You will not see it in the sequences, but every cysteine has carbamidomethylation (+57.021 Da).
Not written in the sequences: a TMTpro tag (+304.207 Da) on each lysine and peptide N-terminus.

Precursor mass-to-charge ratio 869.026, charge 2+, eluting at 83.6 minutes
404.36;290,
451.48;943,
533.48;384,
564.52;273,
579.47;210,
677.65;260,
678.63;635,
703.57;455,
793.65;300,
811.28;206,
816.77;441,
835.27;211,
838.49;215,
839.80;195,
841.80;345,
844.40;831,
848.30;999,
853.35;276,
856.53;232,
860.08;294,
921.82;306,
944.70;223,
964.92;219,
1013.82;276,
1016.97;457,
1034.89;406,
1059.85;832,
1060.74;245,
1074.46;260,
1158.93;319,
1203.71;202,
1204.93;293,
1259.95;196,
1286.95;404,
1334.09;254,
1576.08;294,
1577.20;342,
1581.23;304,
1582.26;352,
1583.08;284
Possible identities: {"VEGILQDVQK": "firm"}
Molecular formula: C65[13C]14H135N15[15N]4O23
Bonds covered: 8 of 9
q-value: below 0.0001
From protein: DNA-binding protein RFX5 (RFX5, P48382)
Location: 46-55
Organism: Homo sapiens
Explained peaks: {"y(1)+": 451.48, "b(7)+": 1059.85, "y(3)+": 678.63, "b(4)+": 703.57, "b(5)+": 816.77, "y(6)+": 1034.89, "b(9)+": 1286.95, "b(2)+": 533.48, "b(8)+": 1158.93, "y(5)+": 921.82, "y(4)+": 793.65, "p-H2O++": 860.08, "y(8)+": 1204.93, "b(1)+": 404.36, "y(9)+": 1334.09, "b(7)+ iso1": 1060.74, "b(6)+": 944.70, "y(2)+": 579.47}

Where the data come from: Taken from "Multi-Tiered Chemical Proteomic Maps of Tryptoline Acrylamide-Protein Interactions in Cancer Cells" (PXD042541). Sample species: Homo sapiens. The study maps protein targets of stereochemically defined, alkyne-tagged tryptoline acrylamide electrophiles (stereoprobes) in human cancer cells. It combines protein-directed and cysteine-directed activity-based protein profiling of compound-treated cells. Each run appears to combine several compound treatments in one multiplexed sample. Human cancer cells treated with alkynylated stereoprobes; labelled proteins enriched and analysed by multiplexed chemoproteomic LC-MS/MS on Orbitrap Fusion/Eclipse. Experimental condition: strain: Ramos; material: cells. Enzyme: trypsin. Precursors were fragmented using CID. Expect fragment mass errors of up to 0.5 m/z.